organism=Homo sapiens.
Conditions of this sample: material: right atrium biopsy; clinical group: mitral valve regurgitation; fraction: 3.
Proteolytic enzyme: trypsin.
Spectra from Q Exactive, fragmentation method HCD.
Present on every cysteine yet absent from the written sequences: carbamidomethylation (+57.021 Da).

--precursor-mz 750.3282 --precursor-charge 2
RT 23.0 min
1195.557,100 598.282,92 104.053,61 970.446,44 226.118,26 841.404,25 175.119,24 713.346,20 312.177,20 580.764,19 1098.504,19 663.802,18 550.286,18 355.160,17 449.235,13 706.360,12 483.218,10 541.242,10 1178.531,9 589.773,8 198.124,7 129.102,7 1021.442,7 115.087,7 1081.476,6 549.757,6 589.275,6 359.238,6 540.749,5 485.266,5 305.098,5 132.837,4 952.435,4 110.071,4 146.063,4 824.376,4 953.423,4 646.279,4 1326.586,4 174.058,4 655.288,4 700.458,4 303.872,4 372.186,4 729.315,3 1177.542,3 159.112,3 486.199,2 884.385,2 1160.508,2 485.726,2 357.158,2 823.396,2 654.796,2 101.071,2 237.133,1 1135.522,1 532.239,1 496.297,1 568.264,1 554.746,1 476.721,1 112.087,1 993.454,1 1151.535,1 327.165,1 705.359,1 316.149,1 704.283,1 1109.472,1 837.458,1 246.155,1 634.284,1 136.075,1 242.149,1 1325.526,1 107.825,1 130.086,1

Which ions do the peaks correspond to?
1195.557 is y9 | 598.282 is y9 2+ | 104.053 is immonium M | 970.446 is y7 | 226.118 is int PQ | 841.404 is y6 | 175.119 is y1 | 713.346 is y5 | 312.177 is y2 | 1098.504 is y8 | 663.802 is y10 2+ | 550.286 is y4 | 355.160 is int PQE | 449.235 is y3 | 483.218 is int PQEQ | 541.242 is y8-NH3 2+ | 1178.531 is y9-NH3 | 589.773 is y9-NH3 2+ | 198.124 is int PQ-CO | 1081.476 is y8-NH3 | 549.757 is y8 2+ | 589.275 is y9-H2O 2+ | 540.749 is y8-H2O 2+ | 305.098 is b2 | 952.435 is y7-H2O | 110.071 is immonium H | 146.063 is a1 | 824.376 is y6-NH3 | 953.423 is y7-NH3 | 646.279 is int PQEQY | 1326.586 is y10 | 174.058 is b1 | 655.288 is y10-NH3 2+ | 1177.542 is y9-H2O | 486.199 is int MPQE | 485.726 is y7 2+ | 357.158 is int MPQ | 823.396 is y6-H2O | 654.796 is y10-H2O 2+ | 101.071 is immonium Q | 476.721 is y7-H2O 2+ | 112.087 is immonium R-NH3 | 136.075 is immonium Y | 1325.526 is b10

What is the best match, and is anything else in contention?
[Acetyl]-MMPQEQYTHHR
Probability correct: 99%

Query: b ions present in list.
b1, b2 and b10.

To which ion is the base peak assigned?
Peak at m/z 1195.557, assigned y9: the last 9 residues (PQEQYTHHR), charge 1+.

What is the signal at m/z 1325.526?
The ion at m/z 1325.526 is b10, corresponding to the first 10 residues (MMPQEQYTHH), charge 1+.

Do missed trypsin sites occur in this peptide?
Zero.